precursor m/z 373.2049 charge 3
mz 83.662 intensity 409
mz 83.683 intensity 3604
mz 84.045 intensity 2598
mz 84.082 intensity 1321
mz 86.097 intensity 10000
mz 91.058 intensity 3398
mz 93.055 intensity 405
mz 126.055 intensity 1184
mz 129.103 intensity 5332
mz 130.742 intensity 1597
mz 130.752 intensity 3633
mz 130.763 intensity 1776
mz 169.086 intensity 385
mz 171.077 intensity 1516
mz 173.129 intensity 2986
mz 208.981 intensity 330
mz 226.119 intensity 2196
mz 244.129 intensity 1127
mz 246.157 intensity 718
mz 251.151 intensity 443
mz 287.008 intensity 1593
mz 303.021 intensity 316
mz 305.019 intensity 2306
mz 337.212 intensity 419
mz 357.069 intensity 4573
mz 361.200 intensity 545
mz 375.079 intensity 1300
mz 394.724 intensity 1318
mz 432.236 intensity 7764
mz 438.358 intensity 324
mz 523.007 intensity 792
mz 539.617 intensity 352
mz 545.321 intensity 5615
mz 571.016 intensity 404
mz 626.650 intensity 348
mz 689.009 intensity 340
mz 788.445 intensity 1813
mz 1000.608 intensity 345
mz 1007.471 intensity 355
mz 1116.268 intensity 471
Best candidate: ESIDKIARW, probability 99%
Chemical formula: C50H80N14O15
Theoretical neutral mass: 1116.5928 Da
Mass error: +0.1 ppm
Protein match: Spermatogenesis-associated protein 13 (SPATA13, Q96N96)
Species: Homo sapiens
Neutral mass: 1116.593 Da
Order not shown by the fragments: E1-I3, R8-W9
Ions assigned: y2 at 361.20, y3 at 432.24, y4 at 545.32, y5²⁺ at 337.21, y6 at 788.45, y6²⁺ at 394.72, imm(E-H2O) at 84.05, imm(K-NH3) at 84.08, imm(L/I) at 86.10

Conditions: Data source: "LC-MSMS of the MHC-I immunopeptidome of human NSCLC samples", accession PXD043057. Organism of origin: Homo sapiens. Experimental condition: material: lung tumor tissue; clinical group: non-small cell lung carcinoma; extract: MHC class I immunoprecipitation (W6/32), eluted peptides. Note that the peptides were measured with no protease digestion. The mass spectrometer used for acquisition was orbitrap.